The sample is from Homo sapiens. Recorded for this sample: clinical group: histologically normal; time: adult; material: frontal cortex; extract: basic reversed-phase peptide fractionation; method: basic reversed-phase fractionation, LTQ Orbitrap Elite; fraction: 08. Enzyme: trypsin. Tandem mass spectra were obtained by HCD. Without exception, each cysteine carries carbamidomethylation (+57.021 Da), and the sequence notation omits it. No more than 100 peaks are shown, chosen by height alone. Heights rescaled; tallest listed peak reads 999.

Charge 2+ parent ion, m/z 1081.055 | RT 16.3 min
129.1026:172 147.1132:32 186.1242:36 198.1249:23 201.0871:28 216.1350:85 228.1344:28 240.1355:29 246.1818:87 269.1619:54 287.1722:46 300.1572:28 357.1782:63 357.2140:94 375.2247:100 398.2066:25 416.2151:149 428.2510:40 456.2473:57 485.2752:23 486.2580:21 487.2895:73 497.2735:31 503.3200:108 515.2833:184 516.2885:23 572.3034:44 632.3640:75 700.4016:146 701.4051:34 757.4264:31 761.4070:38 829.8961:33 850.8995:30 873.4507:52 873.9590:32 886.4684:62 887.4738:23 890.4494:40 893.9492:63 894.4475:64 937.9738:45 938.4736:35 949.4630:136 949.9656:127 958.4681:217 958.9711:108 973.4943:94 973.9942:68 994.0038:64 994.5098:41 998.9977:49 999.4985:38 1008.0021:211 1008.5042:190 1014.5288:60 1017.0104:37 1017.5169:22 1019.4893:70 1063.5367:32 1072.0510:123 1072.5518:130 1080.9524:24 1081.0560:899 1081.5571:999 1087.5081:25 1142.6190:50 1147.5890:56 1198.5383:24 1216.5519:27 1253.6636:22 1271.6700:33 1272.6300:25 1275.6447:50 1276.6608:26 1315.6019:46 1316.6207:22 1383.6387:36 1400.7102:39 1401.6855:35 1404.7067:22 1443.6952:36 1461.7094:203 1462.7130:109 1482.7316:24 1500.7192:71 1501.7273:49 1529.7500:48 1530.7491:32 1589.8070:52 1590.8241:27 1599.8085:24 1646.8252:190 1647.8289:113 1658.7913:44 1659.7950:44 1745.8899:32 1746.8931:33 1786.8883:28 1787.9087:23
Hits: {"SKAEVGKGEQKEEEEKEVK": 0.99}
Explained intensity: 89%
Source protein: Neurofilament medium polypeptide (NEFM, P07197)
Residues: 692-710
Organism: Homo sapiens
Measured neutral mass: 2160.095 Da
Order not fixed by the main ion series: S1-K2
Ion assignments: 147.1132 = y1 +K; 246.1818 = y2 +V; 375.2247 = y3 +E; 503.3200 = y4 +K; 632.3640 = y5 +E; 761.4070 = y6 +E; 890.4494 = y7 +E; 1019.4893 = y8 +E; 1147.5890 = y9 +K; 1275.6447 = y10 +Q; 1461.7094 = y12 +GE; 1589.8070 = y13 +K; 1646.8252 = y14 +G; 1745.8899 = y15 +V; 873.4507 = y15++; 937.9738 = y16++ +E; 973.4943 = y17++ +A; 216.1350 = b2 +SK; 287.1722 = b3 +A; 416.2151 = b4 +E; 515.2833 = b5 +V; 572.3034 = b6 +G; 700.4016 = b7 +K; 757.4264 = b8 +G; 886.4684 = b9 +E; 1014.5288 = b10 +Q; 1142.6190 = b11 +K; 1271.6700 = b12 +E; 1400.7102 = b13 +E; 1529.7500 = b14 +E; 1658.7913 = b15 +E; 829.8961 = b15++; 1786.8883 = b16 +K; 893.9492 = b16++; 958.4681 = b17++ +E; 1008.0021 = b18++ +V; 129.1026 = y1-H2O; 357.2140 = y3-H2O; 1443.6952 = y12-H2O; 198.1249 = b2-H2O; 269.1619 = b3-H2O; 398.2066 = b4-H2O; 497.2735 = b5-H2O; 1253.6636 = b12-H2O; 949.4630 = b17-H2O++; 998.9977 = b18-H2O++; 487.2895 = a5; 1072.0510 = precursor-H2O++; 1081.0560 = precursor++; 186.1242 = internal-GK; 201.0871 = internal-AE; 300.1572 = internal-AEV; 357.1782 = internal-AEVG; 428.2510 = internal-KAEV; 486.2580 = internal-EKEV; 516.2885 = b5 isotope; 701.4051 = b7 isotope; 873.9590 = y15++ isotope; 887.4738 = b9 isotope; 894.4475 = b16++ isotope; 938.4736 = y16++ isotope; 949.9656 = b17-H2O++ isotope; 958.9711 = b17++ isotope; 973.9942 = y17++ isotope; 999.4985 = b18-H2O++ isotope; 1008.5042 = b18++ isotope; 1072.5518 = precursor-H2O++ isotope; 1081.5571 = precursor++ isotope; 1462.7130 = y12 isotope; 1530.7491 = b14 isotope; 1647.8289 = y14 isotope; 1659.7950 = b15 isotope; 1746.8931 = y15 isotope